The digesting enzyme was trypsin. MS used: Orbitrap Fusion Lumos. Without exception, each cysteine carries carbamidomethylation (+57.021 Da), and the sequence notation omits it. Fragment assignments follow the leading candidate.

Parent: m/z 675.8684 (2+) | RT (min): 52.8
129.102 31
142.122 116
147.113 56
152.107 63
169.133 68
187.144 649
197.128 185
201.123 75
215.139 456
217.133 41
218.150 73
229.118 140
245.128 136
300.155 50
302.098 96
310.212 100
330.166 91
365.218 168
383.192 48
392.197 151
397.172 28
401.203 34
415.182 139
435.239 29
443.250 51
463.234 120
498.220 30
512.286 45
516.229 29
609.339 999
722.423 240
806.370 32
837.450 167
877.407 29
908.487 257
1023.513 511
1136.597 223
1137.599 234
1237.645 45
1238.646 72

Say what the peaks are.
- 129.102: y1-H2O
- 147.113: y1
- 187.144: a2
- 197.128: b2-H2O
- 201.123: y2-NH3
- 215.139: b2
- 217.133: internal-PF-CO
- 218.150: y2
- 229.118: internal-ID
- 245.128: internal-PF
- 300.155: internal-IDA
- 302.098: internal-DAD
- 310.212: b3-H2O
- 330.166: internal-TID
- 365.218: y3
- 392.197: internal-PFF
- 401.203: internal-TIDA
- 415.182: internal-IDAD
- 443.250: b4
- 463.234: internal-PFFA
- 512.286: y4
- 609.339: y5
- 722.423: y6
- 837.450: y7
- 908.487: y8
- 1023.513: y9
- 1136.597: y10
- 1137.599: y10 13C
- 1237.645: y11

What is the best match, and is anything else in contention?
LTIDADIPFFAK
Estimated confidence: 99%

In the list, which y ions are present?
y1, y2, y3, y4, y5, y6, y7, y8, y9, y10 and y11.